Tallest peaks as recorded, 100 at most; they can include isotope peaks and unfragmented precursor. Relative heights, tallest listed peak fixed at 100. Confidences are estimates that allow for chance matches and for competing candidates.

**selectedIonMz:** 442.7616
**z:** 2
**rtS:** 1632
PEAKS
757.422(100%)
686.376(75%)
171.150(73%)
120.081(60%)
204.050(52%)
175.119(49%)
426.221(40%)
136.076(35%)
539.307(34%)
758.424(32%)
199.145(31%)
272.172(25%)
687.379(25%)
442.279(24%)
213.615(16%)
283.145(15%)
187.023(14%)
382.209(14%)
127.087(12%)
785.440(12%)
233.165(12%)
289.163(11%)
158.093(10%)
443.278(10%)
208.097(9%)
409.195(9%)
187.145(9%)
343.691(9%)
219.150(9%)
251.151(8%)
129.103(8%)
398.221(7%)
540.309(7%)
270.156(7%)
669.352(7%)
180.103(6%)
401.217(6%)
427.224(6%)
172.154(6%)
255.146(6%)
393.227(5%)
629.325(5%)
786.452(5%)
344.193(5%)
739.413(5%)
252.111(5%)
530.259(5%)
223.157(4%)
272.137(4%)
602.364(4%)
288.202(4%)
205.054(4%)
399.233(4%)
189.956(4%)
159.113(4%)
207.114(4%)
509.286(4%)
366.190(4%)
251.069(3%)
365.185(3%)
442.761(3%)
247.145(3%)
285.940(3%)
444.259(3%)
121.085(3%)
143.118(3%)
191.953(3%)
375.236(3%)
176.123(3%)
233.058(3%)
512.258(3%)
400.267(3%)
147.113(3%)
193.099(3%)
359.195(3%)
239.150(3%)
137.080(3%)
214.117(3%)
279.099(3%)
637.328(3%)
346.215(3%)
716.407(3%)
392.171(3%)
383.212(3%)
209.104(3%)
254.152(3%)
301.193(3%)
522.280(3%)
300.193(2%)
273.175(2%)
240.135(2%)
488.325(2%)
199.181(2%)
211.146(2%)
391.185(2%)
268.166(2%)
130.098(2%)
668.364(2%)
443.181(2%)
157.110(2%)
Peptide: VVFLHNR (90%)
PTMs: none
Formula: C41H65N13O9
Calculated mass: 883.5028 Da
Mass error: +6.6 ppm
Share of listed intensity explained: 49%
Bond coverage: 6 of 6
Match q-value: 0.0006
From protein: Geranylgeranyl transferase type-2 subunit alpha (PTSG_04923, F2U906)
Measured neutral mass: 883.509 Da
Annotation:
- 686.376: y5
- 171.150: a2
- 120.081: imm(F)
- 175.119: y1
- 426.221: y3
- 539.307: y4
- 199.145: b2
- 687.379: y5 13C
- 785.440: y6
- 289.163: y2
- 158.093: y1-NH3
- 409.195: y3-NH3
- 343.691: y5 2+
- 219.150: int(VF-CO)
- 251.151: int(LH)
- 398.221: int(FLH)
- 540.309: y4 13C
- 270.156: y4 2+
- 669.352: y5-NH3
- 427.224: y3 13C
- 172.154: a2 13C
- 393.227: y6 2+
- 344.193: y5 2+ 13C
- 252.111: int(HN)
- 223.157: int(LH-CO)
- 272.137: y2-NH3
- 442.761: prec 2+
- 247.145: int(VF)
- 121.085: imm(F) 13C
- 176.123: y1 13C
- 346.215: b3
- 522.280: y4-NH3
- 157.110: y1-H2O

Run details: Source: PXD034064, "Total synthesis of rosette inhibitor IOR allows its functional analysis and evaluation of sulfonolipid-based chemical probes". Digestion protease: trypsin.